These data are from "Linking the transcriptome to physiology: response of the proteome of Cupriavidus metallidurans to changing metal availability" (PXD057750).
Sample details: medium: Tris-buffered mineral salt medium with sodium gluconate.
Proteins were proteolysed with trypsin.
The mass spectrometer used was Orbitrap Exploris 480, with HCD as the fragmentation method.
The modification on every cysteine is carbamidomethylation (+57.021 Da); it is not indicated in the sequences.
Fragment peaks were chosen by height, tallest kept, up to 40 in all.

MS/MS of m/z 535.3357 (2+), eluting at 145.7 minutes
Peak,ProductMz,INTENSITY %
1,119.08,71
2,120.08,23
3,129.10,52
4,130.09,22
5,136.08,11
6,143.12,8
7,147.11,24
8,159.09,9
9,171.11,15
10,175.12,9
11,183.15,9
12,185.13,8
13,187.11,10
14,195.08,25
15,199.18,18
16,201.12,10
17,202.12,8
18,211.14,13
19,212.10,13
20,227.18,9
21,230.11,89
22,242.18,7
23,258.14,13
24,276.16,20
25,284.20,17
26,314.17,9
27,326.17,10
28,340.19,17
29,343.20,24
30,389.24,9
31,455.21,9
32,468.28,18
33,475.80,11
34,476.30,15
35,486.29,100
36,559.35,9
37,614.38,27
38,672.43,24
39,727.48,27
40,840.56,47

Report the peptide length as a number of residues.
The peptide has 9 residues.

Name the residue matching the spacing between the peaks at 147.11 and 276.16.
Observed difference: 129.05. Matching residue: glutamate (E). Residue mass: 129.04.

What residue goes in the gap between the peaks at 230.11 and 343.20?
Delta = 113.09; match: leucine or isoleucine (L/I) (residue mass 113.08).

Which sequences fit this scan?
TQLLKPLEK
Probability: 0.99

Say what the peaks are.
[(147.11, "y1+"), (276.16, "y2+"), (389.24, "y3+"), (486.29, "y4+"), (614.38, "y5+"), (727.48, "y6+"), (840.56, "y7+"), (230.11, "b2+"), (343.20, "b3+"), (129.10, "y1-H2O+"), (130.09, "y1-NH3+"), (258.14, "y2-H2O+"), (468.28, "y4-H2O+"), (475.80, "y8-H2O++"), (476.30, "y8-NH3++"), (212.10, "b2-H2O+"), (326.17, "b3-NH3+"), (202.12, "a2+"), (183.15, "int(PL-CO)"), (199.18, "int(LL-CO)"), (211.14, "int(PL)"), (227.18, "int(LL)"), (242.18, "int(LK)"), (340.19, "int(PLE)")]